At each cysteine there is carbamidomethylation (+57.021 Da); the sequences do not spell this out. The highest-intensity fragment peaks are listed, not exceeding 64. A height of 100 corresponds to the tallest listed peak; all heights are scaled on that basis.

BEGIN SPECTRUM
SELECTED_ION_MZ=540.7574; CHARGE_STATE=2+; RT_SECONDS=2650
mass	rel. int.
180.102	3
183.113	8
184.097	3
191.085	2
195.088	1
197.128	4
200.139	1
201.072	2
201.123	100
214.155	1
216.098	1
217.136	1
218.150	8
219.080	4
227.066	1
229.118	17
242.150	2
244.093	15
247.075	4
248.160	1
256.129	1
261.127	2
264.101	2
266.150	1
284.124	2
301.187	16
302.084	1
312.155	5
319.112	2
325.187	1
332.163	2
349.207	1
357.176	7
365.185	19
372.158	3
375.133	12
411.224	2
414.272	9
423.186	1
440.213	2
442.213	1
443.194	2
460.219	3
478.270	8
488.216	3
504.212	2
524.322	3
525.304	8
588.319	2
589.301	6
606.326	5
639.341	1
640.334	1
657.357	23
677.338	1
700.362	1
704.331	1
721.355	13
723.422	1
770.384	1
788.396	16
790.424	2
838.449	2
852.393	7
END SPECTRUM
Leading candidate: DLMDQIM(ox)AK
Match probability: 99%
Modified residues: oxidation on M7 | Chemical formula: C44H77N11O16S2 | Calculated monoisotopic mass: 1079.4991 Da | Explained intensity: 81% | Bonds covered: 6 of 8 | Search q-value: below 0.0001 | Order not fixed by the main ion series: D1-L2, A8-K9
Ion assignments: 191.09 -> internal M(ox)A-CO | 200.14 -> y2-H2O | 201.12 -> a2 | 214.16 -> internal QI-CO | 216.10 -> internal DQ-CO | 218.15 -> y2 | 219.08 -> internal M(ox)A | 229.12 -> b2 | 242.15 -> internal QI | 244.09 -> internal DQ | 247.08 -> internal MD | 261.13 -> internal IM(ox) | 301.19 -> y3-CH4SO | 332.16 -> a3 | 357.18 -> internal DQI | 365.19 -> y3 | 375.13 -> internal MDQ | 414.27 -> y4-CH4SO | 460.22 -> internal QIM(ox)A | 478.27 -> y4 | 488.22 -> internal LMDQ | 504.21 -> internal DQIM(ox) | 589.30 -> y5-NH3 | 606.33 -> y5 | 657.36 -> y6-CH4SO | 704.33 -> y6-NH3 | 721.36 -> y6 | 788.40 -> y7-CH4SO | 852.39 -> y7

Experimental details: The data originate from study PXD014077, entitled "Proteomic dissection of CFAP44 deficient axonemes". Origin (species): Leishmania mexicana MHOM/GT/2001/U1103. The study asks how loss of the axonemal protein CFAP44 changes the protein composition of the Leishmania mexicana flagellar axoneme. Flagellar skeletons were purified from CFAP44 knockout promastigotes and the parental Cas9 T7 line and compared by label-free quantitative proteomics. Conditions of this sample: strain: MHOM/GT/2001/U1103 Cas9 T7; material: flagellar skeletons (axonemes) of promastigotes; genotype: parental (Cas9 T7); extract: detergent- and salt-insoluble flagellar skeleton fraction. The enzyme used for digestion was trypsin. Spectra from Q Exactive, fragmentation method HCD.